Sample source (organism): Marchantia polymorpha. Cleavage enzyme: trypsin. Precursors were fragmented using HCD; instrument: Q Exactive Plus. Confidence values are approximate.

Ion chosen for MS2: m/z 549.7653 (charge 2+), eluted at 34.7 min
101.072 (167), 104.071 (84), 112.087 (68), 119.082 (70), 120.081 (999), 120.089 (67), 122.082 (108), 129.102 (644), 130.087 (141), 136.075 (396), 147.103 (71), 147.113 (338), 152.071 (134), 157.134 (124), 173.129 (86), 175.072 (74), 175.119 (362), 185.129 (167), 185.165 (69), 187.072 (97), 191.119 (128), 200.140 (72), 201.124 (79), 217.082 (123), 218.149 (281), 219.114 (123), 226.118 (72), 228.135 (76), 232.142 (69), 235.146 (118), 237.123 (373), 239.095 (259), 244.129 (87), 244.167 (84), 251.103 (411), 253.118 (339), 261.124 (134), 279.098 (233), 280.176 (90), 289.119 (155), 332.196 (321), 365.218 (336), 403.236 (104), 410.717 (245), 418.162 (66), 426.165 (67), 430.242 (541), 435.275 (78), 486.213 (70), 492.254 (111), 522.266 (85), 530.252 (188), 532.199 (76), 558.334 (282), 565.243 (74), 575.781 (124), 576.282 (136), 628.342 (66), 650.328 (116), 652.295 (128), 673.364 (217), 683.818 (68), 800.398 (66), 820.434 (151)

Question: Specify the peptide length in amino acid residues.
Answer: Length: 9 residues.

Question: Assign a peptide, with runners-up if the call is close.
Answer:
  DYFDKPTGR (secure)

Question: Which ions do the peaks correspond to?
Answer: 112.087 Imm-R-NH3; 120.081 Imm-F; 136.075 Imm-Y; 175.119 y_1; 232.142 y_2; 251.103 a_2; 279.098 b_2; 410.717 y_7^2; 426.165 b_3; 430.242 y_4; 492.254 y_8^2; 558.334 y_5; 673.364 y_6; 820.434 y_7

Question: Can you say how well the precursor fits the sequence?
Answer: The calculated m/z equals 549.7644; accordingly, the error equals +1.7 ppm.